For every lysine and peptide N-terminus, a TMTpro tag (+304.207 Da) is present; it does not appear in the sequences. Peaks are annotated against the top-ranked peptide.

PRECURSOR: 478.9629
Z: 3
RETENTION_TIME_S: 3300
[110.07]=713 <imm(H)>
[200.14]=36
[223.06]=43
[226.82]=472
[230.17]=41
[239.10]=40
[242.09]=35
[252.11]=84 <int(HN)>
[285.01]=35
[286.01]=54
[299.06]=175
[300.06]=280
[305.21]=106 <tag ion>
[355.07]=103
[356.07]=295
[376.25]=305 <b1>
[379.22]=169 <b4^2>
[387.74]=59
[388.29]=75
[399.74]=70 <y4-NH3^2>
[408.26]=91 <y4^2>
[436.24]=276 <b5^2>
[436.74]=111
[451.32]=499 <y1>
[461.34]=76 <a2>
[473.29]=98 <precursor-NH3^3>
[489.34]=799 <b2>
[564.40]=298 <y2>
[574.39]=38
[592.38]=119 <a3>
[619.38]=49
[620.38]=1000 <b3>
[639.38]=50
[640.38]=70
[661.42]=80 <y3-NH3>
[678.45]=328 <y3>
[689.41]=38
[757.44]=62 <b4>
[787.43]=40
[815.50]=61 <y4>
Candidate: ALMHNLK
Posterior probability: 0.99
Modifications: only the fixed ones
Chemical formula: C52[13C]14H113N13[15N]4O15S
Calculated mass: 1433.8674 Da
Precursor error: -0.4 ppm
Explained intensity: 71%
Bond coverage: 6 of 6
Precursor neutral mass: 1433.867 Da

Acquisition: Proteins were subjected to digestion with trypsin. The data come from Orbitrap Fusion Lumos.